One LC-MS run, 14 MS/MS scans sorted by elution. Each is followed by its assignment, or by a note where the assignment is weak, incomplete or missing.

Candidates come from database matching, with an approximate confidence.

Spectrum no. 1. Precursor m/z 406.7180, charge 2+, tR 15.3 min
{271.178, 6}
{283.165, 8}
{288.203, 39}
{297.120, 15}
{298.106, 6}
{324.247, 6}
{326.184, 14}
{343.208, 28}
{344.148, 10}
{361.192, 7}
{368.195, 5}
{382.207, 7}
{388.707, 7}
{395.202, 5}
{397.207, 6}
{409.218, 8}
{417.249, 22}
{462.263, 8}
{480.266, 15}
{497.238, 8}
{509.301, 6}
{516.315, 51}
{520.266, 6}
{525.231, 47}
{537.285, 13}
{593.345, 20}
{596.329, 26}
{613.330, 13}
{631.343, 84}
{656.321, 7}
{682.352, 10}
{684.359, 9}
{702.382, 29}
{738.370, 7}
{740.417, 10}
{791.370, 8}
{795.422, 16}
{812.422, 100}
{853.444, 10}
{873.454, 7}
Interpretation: no reliable match

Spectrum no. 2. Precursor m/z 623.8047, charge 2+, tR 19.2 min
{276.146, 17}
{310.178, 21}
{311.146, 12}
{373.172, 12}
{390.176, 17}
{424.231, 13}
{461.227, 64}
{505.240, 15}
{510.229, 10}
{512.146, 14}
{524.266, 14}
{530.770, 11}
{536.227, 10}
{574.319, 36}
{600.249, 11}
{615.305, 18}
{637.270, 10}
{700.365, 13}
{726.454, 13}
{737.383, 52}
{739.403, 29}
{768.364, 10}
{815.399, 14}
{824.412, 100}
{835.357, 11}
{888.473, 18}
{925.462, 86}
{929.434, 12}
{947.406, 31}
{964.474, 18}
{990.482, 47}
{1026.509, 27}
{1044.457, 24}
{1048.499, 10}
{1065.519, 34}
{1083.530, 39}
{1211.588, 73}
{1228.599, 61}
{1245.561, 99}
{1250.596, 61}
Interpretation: YGTTSYIANQ(deam)K (prob. 65%) or YGTTSYIAN(deam)QK (prob. 30%)
Positional isomers that this scan does not fully resolve.
Assignments, assuming the first:
| m/z | ion |
|---|---|
| 574.319 | y5 |
| 737.383 | y6 |
| 824.412 | y7 |
| 925.462 | y8 |
| 1026.509 | y9 |
| 1083.530 | y10 |
| 373.172 | y3-NH3 |
| 505.240 | y9-NH3^2+ |
| 1065.519 | y10-H2O |

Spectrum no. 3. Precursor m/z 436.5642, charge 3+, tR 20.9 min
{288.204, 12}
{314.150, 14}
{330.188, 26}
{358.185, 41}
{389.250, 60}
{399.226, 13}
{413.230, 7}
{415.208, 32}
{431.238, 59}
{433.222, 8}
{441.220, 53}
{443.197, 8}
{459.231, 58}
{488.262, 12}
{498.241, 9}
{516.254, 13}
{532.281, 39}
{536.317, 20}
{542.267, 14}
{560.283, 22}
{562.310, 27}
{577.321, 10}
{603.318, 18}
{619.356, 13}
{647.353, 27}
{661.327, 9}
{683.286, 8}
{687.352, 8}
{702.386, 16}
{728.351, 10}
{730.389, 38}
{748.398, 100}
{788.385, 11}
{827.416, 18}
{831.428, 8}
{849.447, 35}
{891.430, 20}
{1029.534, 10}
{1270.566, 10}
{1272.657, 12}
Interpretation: RGSGTTET(-h2o)FTIR (prob. 85%)
Modifications: dehydration on T8; Calculated monoisotopic mass: 1306.6630 Da; Protein: Large ribosomal subunit protein bL19 (rplS, A5FHV5); Species: Flavobacterium johnsoniae; Stretches of unproven order: R1-G4, I11-R12
Assignments:
| m/z | ion |
|---|---|
| 288.204 | y2 |
| 389.250 | y3 |
| 536.317 | y4 |
| 619.356 | y5 |
| 748.398 | y6 |
| 849.447 | y7 |
| 358.185 | b4 |
| 459.231 | b5 |
| 560.283 | b6 |
| 730.389 | y6-H2O |
| 831.428 | y7-H2O |
| 441.220 | b5-H2O |
| 542.267 | b6-H2O |
| 330.188 | a4 |
| 431.238 | a5 |
| 532.281 | a6 |

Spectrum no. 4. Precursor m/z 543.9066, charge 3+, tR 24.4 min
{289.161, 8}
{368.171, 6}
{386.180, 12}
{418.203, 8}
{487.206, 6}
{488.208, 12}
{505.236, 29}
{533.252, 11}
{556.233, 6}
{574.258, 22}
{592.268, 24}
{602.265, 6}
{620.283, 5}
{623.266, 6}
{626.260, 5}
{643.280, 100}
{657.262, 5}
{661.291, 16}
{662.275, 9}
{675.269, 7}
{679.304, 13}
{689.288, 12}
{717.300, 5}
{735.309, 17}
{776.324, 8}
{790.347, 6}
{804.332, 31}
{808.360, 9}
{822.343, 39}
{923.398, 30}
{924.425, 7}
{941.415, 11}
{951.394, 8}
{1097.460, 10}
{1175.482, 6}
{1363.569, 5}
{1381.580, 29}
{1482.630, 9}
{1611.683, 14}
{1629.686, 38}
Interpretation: FTHFSDSFS(-h2o)SSENR (prob. 60%) or FTHFSDSFSS(-h2o)SENR (prob. 10%)
Positional isomers that this scan does not fully resolve.
Assignments, assuming the first:
| m/z | ion |
|---|---|
| 289.161 | y2 |
| 418.203 | y3 |
| 505.236 | y4 |
| 592.268 | y5 |
| 661.291 | y6 |
| 808.360 | y7 |
| 1097.460 | y10 |
| 1381.580 | y12 |
| 1482.630 | y13 |
| 386.180 | b3 |
| 533.252 | b4 |
| 620.283 | b5 |
| 735.309 | b6 |
| 822.343 | b7 |
| 488.208 | y4-NH3 |
| 574.258 | y5-H2O |
| 643.280 | y6-H2O |
| 790.347 | y7-H2O |
| 1363.569 | y12-H2O |
| 368.171 | b3-H2O |
| 602.265 | b5-H2O |
| 717.300 | b6-H2O |
| 804.332 | b7-H2O |
| 951.394 | b8-H2O |
| 662.275 | b12-H2O^2+ |
| 1629.686 | prec |

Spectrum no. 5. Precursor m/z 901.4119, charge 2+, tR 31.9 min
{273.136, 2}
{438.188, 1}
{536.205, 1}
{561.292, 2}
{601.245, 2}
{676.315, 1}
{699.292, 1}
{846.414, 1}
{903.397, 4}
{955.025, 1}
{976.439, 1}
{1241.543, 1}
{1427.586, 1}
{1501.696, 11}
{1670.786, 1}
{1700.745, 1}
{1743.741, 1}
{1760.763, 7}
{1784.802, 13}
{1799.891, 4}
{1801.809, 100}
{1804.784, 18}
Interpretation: NWHNFQEGIDAVDEK (prob. 90%)
Modifications: none; Calculated monoisotopic mass: 1800.8067 Da; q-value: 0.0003; Stretches of unproven order: N1-W2, N4-F5, Q6-E7, G8-I9, A11-K15
Assignments:
| m/z | ion |
|---|---|
| 561.292 | y5 |
| 676.315 | y6 |
| 846.414 | y8 |
| 1501.696 | y13 |
| 438.188 | b3 |
| 699.292 | b5 |
| 1241.543 | b10 |
| 273.136 | a2 |
| 1801.809 | prec |

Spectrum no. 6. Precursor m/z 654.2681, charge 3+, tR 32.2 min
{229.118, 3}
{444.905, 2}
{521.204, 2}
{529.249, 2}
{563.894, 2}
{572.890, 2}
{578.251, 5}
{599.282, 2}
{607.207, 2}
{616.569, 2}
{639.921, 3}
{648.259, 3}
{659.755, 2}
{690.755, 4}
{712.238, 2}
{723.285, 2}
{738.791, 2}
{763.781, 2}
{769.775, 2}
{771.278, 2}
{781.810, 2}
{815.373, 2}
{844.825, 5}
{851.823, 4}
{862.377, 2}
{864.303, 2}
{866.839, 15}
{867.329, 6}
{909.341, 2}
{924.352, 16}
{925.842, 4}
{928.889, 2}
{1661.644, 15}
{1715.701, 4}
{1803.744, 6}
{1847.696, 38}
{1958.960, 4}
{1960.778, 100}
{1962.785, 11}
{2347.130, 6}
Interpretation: IDAGEASTFESTDMTGYK with a potassium ion in place of a proton (+37.956 Da); the site is not settled (prob. 35%)
Assignments:
| m/z | ion |
|---|---|
| 599.282 | y5 |
| 1661.644 | y15 |
| 866.839 | y16^2+ |
| 1847.696 | y17 |
| 924.352 | y17^2+ |
| 616.569 | y17^3+ |
| 229.118 | b2 |
| 648.259 | prec-H2O^3+ |
| 1960.778 | prec |

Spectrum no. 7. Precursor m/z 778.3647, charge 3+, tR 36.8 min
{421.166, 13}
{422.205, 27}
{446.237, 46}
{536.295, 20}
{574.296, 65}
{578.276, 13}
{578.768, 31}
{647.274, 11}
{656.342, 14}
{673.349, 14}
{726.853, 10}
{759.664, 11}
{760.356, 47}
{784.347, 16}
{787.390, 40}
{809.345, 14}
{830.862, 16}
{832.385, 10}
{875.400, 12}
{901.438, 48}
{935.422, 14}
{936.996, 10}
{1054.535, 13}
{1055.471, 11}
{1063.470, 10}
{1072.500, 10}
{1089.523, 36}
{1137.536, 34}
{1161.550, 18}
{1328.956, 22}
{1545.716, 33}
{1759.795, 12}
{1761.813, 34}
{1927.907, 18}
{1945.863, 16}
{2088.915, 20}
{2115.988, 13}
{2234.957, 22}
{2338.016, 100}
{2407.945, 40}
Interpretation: TGFDPEIGGPTTAGMNNVQGVDR (prob. 90%)
Modifications: none; Calculated monoisotopic mass: 2332.0754 Da; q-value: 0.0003; Protein: TonB-linked outer membrane protein, SusC/RagA family (SAMN05444388_101374, A0A1M5GE35); Species: Flavobacterium johnsoniae; Stretches of unproven order: T1-D4, P5-E6, G8-T11, T12-A13, G14-M15, N17-V18, G20-R23
Assignments:
| m/z | ion |
|---|---|
| 446.237 | y4 |
| 574.296 | y5 |
| 787.390 | y7 |
| 901.438 | y8 |
| 1089.523 | y10 |
| 421.166 | b4 |
| 647.274 | b6 |
| 760.356 | b7 |
| 1072.500 | b11 |
| 1759.795 | b18 |
| 656.342 | y6-NH3 |

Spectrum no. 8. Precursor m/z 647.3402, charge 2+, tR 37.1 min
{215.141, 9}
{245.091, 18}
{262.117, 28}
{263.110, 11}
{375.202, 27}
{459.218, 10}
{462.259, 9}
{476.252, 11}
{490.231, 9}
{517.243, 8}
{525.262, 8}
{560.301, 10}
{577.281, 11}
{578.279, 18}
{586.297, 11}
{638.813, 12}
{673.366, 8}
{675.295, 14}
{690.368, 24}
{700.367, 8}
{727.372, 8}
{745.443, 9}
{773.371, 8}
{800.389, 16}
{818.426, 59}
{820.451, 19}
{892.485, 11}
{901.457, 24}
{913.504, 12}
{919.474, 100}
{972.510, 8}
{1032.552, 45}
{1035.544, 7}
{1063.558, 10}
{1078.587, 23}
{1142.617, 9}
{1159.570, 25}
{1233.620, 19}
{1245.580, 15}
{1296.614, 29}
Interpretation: FNITQIDTDVK (prob. 99%)
Modifications: none; Calculated monoisotopic mass: 1292.6612 Da; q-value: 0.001; Stretches of unproven order: F1-N2, T8-K11
Assignments:
| m/z | ion |
|---|---|
| 462.259 | y4 |
| 577.281 | y5 |
| 690.368 | y6 |
| 818.426 | y7 |
| 919.474 | y8 |
| 1032.552 | y9 |
| 262.117 | b2 |
| 375.202 | b3 |
| 476.252 | b4 |
| 901.457 | y8-H2O |
| 245.091 | b2-NH3 |
| 459.218 | b4-NH3 |
| 586.297 | b5-H2O |
| 700.367 | b6-NH3 |
| 215.141 | int(IT) |

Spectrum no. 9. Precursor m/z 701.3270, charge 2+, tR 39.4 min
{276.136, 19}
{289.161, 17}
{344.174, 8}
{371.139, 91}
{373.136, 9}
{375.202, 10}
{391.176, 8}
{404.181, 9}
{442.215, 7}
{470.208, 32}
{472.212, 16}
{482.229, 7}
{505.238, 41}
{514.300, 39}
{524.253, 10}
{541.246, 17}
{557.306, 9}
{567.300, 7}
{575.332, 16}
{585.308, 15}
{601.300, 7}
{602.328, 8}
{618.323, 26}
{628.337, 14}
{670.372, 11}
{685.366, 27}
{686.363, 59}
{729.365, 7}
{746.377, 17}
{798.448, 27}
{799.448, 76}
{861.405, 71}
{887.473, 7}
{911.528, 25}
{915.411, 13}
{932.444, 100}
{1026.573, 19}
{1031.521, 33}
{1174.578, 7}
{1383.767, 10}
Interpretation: C(pyrocam)VQVADQLTDNR (prob. 70%)
Assignments:
| m/z | ion |
|---|---|
| 289.161 | y2 |
| 505.238 | y4 |
| 618.323 | y5 |
| 746.377 | y6 |
| 861.405 | y7 |
| 932.444 | y8 |
| 1031.521 | y9 |
| 371.139 | b3 |
| 470.208 | b4 |
| 541.246 | b5 |
| 601.300 | y5-NH3 |
| 729.365 | y6-NH3 |
| 915.411 | y8-NH3 |
| 442.215 | a4 |

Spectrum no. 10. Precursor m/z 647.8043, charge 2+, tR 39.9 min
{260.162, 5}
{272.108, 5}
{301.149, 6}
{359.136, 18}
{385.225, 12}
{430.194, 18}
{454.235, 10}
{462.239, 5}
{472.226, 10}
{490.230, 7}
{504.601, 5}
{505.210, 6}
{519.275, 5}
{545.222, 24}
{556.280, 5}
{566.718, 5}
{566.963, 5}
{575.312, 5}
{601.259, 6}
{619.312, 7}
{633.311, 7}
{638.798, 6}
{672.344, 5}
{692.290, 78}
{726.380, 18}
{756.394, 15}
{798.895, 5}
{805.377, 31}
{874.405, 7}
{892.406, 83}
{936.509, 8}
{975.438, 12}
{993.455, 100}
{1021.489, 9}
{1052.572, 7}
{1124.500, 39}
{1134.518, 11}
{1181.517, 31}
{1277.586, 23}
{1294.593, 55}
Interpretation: IGMTSIFDEN(-nh3)GK (prob. 70%)
Assignments:
| m/z | ion |
|---|---|
| 301.149 | y3 |
| 430.194 | y4 |
| 545.222 | y5 |
| 692.290 | y6 |
| 805.377 | y7 |
| 892.406 | y8 |
| 993.455 | y9 |
| 1124.500 | y10 |
| 1181.517 | y11 |
| 490.230 | b5 |
| 975.438 | y9-H2O |
| 472.226 | b5-H2O |
| 462.239 | a5 |
| 638.798 | prec-H2O^2+ |
| 1294.593 | prec |

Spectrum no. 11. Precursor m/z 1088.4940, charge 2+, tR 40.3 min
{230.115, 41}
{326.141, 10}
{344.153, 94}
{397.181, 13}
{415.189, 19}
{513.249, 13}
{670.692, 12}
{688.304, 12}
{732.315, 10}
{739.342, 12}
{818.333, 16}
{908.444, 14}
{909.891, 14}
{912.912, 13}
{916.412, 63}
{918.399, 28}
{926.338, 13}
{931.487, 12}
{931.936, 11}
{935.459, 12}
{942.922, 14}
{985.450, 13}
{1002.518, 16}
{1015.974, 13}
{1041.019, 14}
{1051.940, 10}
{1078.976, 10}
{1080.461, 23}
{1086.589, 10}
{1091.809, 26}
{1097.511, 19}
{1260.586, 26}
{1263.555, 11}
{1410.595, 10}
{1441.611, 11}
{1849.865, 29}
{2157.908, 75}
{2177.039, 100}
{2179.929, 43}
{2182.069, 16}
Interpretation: FSYIGGNGGMLYGQSTQANPN (prob. 90%)
Modifications: none; Calculated monoisotopic mass: 2174.9691 Da; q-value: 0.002; Protein: SusC-like TonB-dependent receptor (Fjoh_2043, A5FI95); Species: Flavobacterium johnsoniae; Stretches of unproven order: F1-N7, G8-L11, G13-Q17, P20-N21
Assignments:
| m/z | ion |
|---|---|
| 230.115 | y2 |
| 344.153 | y3 |
| 415.189 | y4 |
| 916.412 | y9 |
| 739.342 | b7 |
| 1097.511 | b11 |
| 1260.586 | b12 |
| 397.181 | y4-H2O |
| 1080.461 | b11-NH3 |

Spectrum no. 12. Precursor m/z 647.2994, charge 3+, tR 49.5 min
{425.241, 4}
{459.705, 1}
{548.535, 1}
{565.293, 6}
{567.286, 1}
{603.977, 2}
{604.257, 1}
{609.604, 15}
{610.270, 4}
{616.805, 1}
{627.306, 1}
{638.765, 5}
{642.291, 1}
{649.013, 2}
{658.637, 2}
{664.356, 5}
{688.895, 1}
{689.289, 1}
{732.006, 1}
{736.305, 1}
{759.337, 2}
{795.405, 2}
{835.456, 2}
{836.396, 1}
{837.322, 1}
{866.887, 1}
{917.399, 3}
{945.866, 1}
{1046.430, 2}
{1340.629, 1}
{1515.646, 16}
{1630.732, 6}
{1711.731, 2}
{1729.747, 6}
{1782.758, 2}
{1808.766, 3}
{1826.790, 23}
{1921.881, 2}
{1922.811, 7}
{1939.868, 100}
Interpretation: LPVDPEIDETEVFWGR, carrying a potassium ion in place of a proton (+37.956 Da) at an undetermined site (prob. 90%)
Assignments:
| m/z | ion |
|---|---|
| 565.293 | y4 |
| 664.356 | y5 |
| 1515.646 | y12 |
| 1729.747 | y14 |
| 1826.790 | y15 |
| 609.604 | y15^3+ |
| 425.241 | b4 |
| 689.289 | b6 |
| 917.399 | b8 |
| 1046.430 | b9 |
| 1711.731 | y14-H2O |
| 1808.766 | y15-H2O |
| 1939.868 | prec |

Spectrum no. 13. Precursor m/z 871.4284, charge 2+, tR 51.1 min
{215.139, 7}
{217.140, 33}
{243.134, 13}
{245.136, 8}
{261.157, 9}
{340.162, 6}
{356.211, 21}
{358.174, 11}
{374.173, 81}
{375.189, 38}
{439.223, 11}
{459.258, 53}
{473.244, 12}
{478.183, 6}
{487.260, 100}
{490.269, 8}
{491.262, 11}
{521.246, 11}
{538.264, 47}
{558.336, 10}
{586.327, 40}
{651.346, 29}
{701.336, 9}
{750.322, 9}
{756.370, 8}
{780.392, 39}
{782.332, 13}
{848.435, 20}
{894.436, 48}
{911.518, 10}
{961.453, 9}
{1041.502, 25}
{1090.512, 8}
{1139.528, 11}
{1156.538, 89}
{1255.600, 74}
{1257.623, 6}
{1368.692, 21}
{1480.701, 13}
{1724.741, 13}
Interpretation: MIELVDFNELYNGGK (prob. 99%)
Modifications: none; Calculated monoisotopic mass: 1740.8393 Da; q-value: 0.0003; Protein: Large ribosomal subunit protein bL17 (rplQ, A5FN14); Species: Flavobacterium johnsoniae; Stretches of unproven order: M1-I2, Y11-N12, G13-K15
Assignments:
| m/z | ion |
|---|---|
| 261.157 | y3 |
| 538.264 | y5 |
| 651.346 | y6 |
| 780.392 | y7 |
| 894.436 | y8 |
| 1041.502 | y9 |
| 521.246 | y9^2+ |
| 1156.538 | y10 |
| 1255.600 | y11 |
| 1368.692 | y12 |
| 245.136 | b2 |
| 374.173 | b3 |
| 487.260 | b4 |
| 586.327 | b5 |
| 848.435 | b7 |
| 358.174 | y4-NH3 |
| 1480.701 | y13-NH3 |
| 217.140 | a2 |
| 558.336 | a5 |
| 215.139 | int(IE-CO) |
| 243.134 | int(IE) |

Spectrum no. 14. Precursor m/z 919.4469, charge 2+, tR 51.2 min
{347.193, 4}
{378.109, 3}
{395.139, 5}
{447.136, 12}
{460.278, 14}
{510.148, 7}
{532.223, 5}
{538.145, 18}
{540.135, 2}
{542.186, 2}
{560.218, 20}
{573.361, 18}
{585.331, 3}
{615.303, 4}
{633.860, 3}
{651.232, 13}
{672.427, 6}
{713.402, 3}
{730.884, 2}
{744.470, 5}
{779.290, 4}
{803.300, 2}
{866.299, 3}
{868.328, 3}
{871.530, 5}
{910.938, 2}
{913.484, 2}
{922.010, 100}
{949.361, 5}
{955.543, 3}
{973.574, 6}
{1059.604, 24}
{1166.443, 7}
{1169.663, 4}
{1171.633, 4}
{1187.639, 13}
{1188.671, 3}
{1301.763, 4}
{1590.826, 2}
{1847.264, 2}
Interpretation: no confident match

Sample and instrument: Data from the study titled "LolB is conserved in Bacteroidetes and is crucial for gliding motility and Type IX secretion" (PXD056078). Organism of origin: Flavobacterium johnsoniae. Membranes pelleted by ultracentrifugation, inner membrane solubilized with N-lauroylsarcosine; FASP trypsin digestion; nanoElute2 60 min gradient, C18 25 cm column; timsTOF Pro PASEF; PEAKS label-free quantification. Protein digestion was performed with trypsin. The mass spectrometer used for acquisition was timsTOF Pro.